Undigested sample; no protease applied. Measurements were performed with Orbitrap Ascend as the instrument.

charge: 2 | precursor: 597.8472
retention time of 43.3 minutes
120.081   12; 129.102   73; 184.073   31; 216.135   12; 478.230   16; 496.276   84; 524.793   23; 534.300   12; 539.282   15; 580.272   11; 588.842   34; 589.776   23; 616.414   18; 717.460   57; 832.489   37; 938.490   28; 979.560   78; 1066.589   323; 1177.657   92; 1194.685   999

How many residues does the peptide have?
A total of 10 residues.

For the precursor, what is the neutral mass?
It is 1193.680 Da, since (m/z − 1.00728) × 2 gives that value.

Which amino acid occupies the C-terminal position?
K = lysine.

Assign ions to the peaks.
ion	m/z
imm(F)	120.081
y1-H2O	129.102
b2	216.135
b4	478.230
b9++	524.793
precursor-H2O++	588.842
y5	616.414
y6	717.460
y7	832.489
y8	979.560
y9	1066.589
precursor	1194.685

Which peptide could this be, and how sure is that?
{"KSFDTSLIRK": 0.99}

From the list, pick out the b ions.
b2, b4 and b9.

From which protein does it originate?
Renin receptor (ATP6AP2, O75787), residues 267 to 276.

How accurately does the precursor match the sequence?
Taking 597.8457 as the calculated m/z, the error equals +2.5 ppm.